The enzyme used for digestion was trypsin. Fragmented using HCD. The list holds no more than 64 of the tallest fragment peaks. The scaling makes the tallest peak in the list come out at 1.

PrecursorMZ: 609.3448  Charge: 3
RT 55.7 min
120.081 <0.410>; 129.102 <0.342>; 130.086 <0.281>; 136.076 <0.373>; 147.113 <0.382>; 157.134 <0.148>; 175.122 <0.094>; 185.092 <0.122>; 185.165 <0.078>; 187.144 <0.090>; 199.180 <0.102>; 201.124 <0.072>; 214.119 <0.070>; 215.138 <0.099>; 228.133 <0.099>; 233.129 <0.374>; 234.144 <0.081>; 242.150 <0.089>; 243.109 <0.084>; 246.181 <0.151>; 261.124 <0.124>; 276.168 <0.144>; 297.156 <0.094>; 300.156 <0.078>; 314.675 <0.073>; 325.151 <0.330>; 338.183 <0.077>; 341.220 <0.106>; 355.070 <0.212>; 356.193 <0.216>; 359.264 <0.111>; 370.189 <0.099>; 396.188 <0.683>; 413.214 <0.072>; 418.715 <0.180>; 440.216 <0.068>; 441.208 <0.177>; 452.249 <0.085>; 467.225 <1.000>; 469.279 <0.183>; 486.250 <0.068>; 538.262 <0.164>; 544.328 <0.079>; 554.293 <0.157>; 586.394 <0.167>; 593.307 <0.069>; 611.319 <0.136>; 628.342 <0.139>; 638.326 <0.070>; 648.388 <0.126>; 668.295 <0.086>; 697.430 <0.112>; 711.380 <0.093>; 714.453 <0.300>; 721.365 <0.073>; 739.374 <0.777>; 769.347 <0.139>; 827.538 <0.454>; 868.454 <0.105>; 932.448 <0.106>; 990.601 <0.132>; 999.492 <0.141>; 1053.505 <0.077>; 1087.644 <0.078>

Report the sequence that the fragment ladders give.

A precursor at m/z 609.3448 with charge 3+ means a neutral mass of 1825.013 Da.

y series, C-terminal end first, starting from the mass of water plus a proton (19.018):
y1 147.113: +128.095 = K
y2 246.181: +99.068 = V
y3 359.264: +113.083 = L/I
y5 586.394: +227.130 = possibly A + R, or L/I + N, or Q + V
y6 714.453: +128.059 = Q
y7 827.538: +113.085 = L/I
y8 990.601: +163.063 = Y
y9 1087.644: +97.043 = P
Step from the final y ion to the whole peptide (MH+): 738.38 = an unassigned stretch

b series (read from the N-terminus; start 1.007, a proton):
b? 441.208: +440.201 = an unassigned stretch
b? 554.293: +113.085 = L/I
b? 611.319: +57.026 = G
b? 739.374: +128.055 = Q
b? 999.492: +260.118 = possibly L/I + M(+15.99), or P + Y

Reading, N- to C-terminus: [440.201 Da]LGQPYLQ[227.130 Da]LVK (unresolved stretches are given as masses). Any L could be I.

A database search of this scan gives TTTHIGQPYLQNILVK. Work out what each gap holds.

TTTH accounts for the 440.201 gap (calc. 440.202).
NI accounts for the 227.130 gap (calc. 227.127).
Calculated mass 1825.010 Da; observed 1825.013 Da.

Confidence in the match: 0.99
Assignments:
  129.102 y1-H2O
  130.086 y1-NH3
  136.076 immonium Y
  147.113 y1
  185.092 b2-H2O
  228.133 int. NI
  233.129 int. PY-CO
  242.150 int. LQ
  243.109 int. QN
  246.181 y2
  261.124 int. PY
  297.156 b6-H2O++
  341.220 int. NIL
  356.193 int. LQN
  359.264 y3
  370.189 b7++
  413.214 a4
  418.715 b8++
  441.208 b4
  469.279 int. LQNI
  544.328 y9++
  554.293 b5
  586.394 y5
  593.307 b6-H2O
  611.319 b6
  697.430 y6-NH3
  711.380 a7
  714.453 y6
  721.365 b7-H2O
  739.374 b7
  827.538 y7
  990.601 y8
  999.492 b9
  1087.644 y9